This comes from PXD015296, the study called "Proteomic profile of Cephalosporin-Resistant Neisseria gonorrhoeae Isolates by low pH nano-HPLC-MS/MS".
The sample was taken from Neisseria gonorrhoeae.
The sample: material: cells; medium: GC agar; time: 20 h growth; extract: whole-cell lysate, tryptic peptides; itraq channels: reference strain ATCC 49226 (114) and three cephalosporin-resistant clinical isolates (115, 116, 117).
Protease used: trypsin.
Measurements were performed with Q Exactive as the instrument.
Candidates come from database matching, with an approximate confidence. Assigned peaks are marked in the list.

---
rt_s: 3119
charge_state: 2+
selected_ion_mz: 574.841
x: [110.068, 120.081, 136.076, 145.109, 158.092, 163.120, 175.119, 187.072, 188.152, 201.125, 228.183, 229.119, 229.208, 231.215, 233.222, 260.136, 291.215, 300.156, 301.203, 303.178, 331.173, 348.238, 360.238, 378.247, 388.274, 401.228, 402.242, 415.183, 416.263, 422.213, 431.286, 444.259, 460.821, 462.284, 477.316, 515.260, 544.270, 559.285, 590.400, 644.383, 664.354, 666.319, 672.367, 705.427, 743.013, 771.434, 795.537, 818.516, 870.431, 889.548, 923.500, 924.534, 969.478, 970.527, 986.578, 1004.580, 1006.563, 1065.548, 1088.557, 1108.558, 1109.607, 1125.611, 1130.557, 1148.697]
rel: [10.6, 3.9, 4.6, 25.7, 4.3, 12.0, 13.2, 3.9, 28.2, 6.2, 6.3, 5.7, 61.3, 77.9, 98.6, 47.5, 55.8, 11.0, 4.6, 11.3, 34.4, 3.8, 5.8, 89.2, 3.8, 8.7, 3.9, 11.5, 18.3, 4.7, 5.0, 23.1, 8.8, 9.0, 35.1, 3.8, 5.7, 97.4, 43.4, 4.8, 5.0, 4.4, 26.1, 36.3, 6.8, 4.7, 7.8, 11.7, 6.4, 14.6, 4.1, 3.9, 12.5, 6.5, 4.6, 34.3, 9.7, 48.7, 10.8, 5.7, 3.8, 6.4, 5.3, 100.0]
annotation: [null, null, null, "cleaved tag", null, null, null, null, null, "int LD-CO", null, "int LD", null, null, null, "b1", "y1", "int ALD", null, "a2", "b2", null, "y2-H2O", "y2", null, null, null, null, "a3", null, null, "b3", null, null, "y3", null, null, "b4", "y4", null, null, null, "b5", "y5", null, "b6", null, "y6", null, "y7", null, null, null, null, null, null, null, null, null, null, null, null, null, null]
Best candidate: [iTRAQ4plex]-DALDLVSK[iTRAQ4plex]
Estimated confidence: very high
Next best: none
Monoisotopic mass: 1147.6692 Da
Intensity explained: 47%
Bonds covered: 7 of 7
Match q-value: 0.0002
Measured neutral mass: 1147.667 Da